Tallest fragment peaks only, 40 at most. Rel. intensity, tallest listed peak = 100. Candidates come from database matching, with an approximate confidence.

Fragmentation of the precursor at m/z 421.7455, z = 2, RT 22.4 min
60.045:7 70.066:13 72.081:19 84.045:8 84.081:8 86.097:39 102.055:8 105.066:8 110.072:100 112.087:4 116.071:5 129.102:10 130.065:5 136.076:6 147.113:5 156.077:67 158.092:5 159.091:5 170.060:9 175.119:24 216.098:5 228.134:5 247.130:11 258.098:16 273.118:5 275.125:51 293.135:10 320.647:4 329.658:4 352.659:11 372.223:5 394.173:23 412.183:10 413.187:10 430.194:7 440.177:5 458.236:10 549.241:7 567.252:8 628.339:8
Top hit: LNQQLAR (80%)
Measured neutral mass: 841.476 Da
Fragment matches: Imm-L/I 86.097, y1 175.119, Imm-Q-NH3 84.045, y1-NH3 158.092, b2 228.134, Imm-R-NH3 112.087

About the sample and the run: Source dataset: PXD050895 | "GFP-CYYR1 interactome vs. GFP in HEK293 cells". This sample is of Homo sapiens origin. Experimental condition: strain: HEK293; material: cell lysate; extract: GFP-Trap affinity pull-down. Proteolysis: trypsin. Acquisition: HCD on Q Exactive HF-X.